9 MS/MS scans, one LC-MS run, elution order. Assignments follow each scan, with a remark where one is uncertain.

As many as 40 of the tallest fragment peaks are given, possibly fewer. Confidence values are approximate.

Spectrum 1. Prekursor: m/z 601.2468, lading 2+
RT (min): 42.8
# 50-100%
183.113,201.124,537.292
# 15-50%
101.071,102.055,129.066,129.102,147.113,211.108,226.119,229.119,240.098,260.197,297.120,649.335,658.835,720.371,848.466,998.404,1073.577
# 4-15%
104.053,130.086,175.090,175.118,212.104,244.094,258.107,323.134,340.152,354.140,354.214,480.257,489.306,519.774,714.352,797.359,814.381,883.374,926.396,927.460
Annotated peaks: 175.118: y1 +R | 883.374: y7 | 998.404: y8 +D | 175.090: a2 | 102.055: imm. E | 104.053: imm. M
Peptide: MADAEDETYR selected as M+1, 65%
Precursor neutral mass: 1200.479 Da (M+1 peak)

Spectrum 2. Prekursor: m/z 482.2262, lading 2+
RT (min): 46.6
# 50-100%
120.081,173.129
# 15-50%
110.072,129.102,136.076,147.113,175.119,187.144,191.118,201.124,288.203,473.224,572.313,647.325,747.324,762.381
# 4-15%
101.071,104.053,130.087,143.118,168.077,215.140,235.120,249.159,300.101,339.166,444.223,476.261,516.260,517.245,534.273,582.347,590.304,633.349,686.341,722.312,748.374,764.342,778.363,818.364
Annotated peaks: 175.119: y1 +R | 476.261: y4 +PGF | 590.304: y6 +GG | 647.325: y7 +G | 778.363: y8 +M | 516.260: y5-17 | 818.364: y9-17 | 168.077: b2-18 | 300.101: b3-17 | 101.071: a1 | 473.224: p-18^2+ | 104.053: imm. M | 120.081: imm. F
Peptide: QGMGGGPGFR, 99%
Molecular formula: C40H62N14O12S
Monoisotopic mass: 962.4392 Da
Share of listed intensity explained: 31%
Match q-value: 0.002
Precursor neutral mass: 962.438 Da

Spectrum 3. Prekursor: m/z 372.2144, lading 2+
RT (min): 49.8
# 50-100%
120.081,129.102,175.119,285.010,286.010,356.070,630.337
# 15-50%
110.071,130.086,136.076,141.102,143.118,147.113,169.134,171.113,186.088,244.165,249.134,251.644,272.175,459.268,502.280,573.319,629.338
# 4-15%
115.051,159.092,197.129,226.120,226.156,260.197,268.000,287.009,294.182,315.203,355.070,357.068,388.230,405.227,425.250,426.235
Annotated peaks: 175.119: y1 +R | 405.227: y3 +VM | 502.280: y4 +P | 251.644: y4^2+ | 573.319: y5 +A | 630.337: y6 +G | 171.113: b2 +IG | 143.118: a2 | 226.120: int(GAP)
Peptide: IGAPVMR, 99%
Molecular formula: C32H58N10O8S
Monoisotopic mass: 742.4160 Da
Share of listed intensity explained: 28%
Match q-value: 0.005
Precursor neutral mass: 742.414 Da

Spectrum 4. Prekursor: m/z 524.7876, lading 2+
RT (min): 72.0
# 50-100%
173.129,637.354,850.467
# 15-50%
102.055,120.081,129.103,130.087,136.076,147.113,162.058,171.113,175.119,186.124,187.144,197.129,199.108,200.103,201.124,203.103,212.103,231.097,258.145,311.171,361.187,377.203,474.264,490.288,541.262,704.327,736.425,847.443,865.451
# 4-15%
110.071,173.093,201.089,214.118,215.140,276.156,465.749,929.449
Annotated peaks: -
Peptide: unidentified
Precursor neutral mass: 1047.561 Da

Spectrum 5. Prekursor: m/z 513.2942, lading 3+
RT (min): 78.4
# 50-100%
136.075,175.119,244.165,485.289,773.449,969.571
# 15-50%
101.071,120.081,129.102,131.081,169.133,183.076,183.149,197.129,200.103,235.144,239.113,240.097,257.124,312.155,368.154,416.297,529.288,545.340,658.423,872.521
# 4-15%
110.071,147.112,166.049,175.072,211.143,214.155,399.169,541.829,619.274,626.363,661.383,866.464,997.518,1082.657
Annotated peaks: 147.112: y1 +K | 416.297: y3 +LK(+27.99) | 545.340: y4 +E | 658.423: y5 +L | 773.449: y6 +D | 872.521: y7 +V | 969.571: y8 +P | 485.289: y8^2+ | 1082.657: y9 +L | 541.829: y9^2+ | 200.103: b2 +AQ | 129.102: y1-18 | 661.383: y11-17^2+ | 183.076: b2-17 | 101.071: imm. Q
Peptide: AQQQLPVDLELK(+27.99)K, 65%
Precursor neutral mass: 1536.861 Da

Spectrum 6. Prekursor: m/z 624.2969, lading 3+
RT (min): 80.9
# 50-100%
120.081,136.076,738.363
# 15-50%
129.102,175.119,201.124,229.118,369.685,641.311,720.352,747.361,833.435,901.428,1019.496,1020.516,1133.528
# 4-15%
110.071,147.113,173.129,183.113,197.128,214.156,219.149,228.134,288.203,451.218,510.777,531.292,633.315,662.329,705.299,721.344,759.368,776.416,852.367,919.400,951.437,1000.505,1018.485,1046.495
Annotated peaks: 175.119: y1 +R | 641.311: y6 | 738.363: y7 +P | 369.685: y7^2+ | 901.428: y8 +Y | 451.218: y8^2+ | 1000.505: y9 +V | 720.352: y7-18 | 721.344: y7-17 | 705.299: b6-18 | 852.367: b7-18 | 951.437: b8-18 | 214.156: a2 | 110.071: imm. H | 120.081: imm. F | 136.076: imm. Y
Peptide: QLGTC(+57.02)YFVYPGASHNR selected as M+1, 90%
Molecular formula: C83H120N24O24S
Monoisotopic mass: 1868.8628 Da
Share of listed intensity explained: 58%
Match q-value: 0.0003
Precursor neutral mass: 1869.869 Da (M+1 peak)

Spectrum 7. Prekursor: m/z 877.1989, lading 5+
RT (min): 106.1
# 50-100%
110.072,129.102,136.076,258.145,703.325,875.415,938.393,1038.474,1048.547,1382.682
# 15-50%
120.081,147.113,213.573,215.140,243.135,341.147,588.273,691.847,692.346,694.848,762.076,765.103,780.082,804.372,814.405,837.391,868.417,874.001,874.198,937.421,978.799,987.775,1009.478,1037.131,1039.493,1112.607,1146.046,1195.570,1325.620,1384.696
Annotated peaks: -
Peptide: no confident match
Precursor neutral mass: 4380.958 Da

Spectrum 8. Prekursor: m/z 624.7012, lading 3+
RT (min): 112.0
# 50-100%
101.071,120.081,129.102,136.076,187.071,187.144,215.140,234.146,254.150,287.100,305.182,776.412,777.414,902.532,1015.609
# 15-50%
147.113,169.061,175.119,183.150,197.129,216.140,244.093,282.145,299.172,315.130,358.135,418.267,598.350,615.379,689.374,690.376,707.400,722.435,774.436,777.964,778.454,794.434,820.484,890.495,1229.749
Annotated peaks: 147.113: y1 +K | 234.146: y2 +S | 305.182: y3 +A | 418.267: y4 +I | 774.436: y7 +DQL | 902.532: y8 +K | 1015.609: y9 +L | 1229.749: y11 +TI | 615.379: y11^2+ | 722.435: y13^2+ +TI | 187.071: b2 +EG | 129.102: y1-18 | 777.964: y14-17^2+ | 169.061: b2-18 | 282.145: b3-18 | 299.172: int(GIQ) | 101.071: imm. Q
Peptide: EGIQTITILKDQLIASK selected as M+1, 99%
Molecular formula: C83H147N21O27
Monoisotopic mass: 1870.0775 Da
Share of listed intensity explained: 44%
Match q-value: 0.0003
Precursor neutral mass: 1871.082 Da (M+1 peak)

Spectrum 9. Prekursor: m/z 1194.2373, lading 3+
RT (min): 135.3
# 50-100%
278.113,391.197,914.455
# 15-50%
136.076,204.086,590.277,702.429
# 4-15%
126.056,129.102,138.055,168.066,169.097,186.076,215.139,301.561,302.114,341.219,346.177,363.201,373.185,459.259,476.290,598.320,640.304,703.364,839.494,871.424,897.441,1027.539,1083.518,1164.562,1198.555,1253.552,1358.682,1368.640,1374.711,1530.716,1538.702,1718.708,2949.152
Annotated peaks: 590.277: y5 | 703.364: y6 +I | 914.455: y8 +PN | 1027.539: y9 +L | 598.320: y11^2+ +PA | 1358.682: y12 +Y | 1530.716: y14 +GD | 1538.702: y28^2+ | 278.113: b2 +YN | 391.197: b3 +L | 1164.562: b9 | 1374.711: b11 +PL | 129.102: y1-18 | 897.441: y8-17 | 373.185: b3-18 | 871.424: b15-17^2+ | 363.201: a3 | 169.097: int(PA) | 341.219: int(NLL) | 136.076: imm. Y
Peptide: YNLLPEDYRPLPDDGYGAGDYPALPNIGEEQK selected as M+1, 90%
Molecular formula: C161H235N39O54
Monoisotopic mass: 3578.6842 Da
Share of listed intensity explained: 72%
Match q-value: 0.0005
Precursor neutral mass: 3579.690 Da (M+1 peak)

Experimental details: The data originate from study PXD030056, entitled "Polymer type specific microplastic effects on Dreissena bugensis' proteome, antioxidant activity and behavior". The material is from Dreissena rostriformis bugensis. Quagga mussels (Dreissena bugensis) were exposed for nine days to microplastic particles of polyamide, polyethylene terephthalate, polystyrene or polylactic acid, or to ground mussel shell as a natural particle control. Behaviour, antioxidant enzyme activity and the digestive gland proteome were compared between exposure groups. Experimental condition: material: digestive gland. The digestion used trypsin. These spectra were measured on Q Exactive HF-X.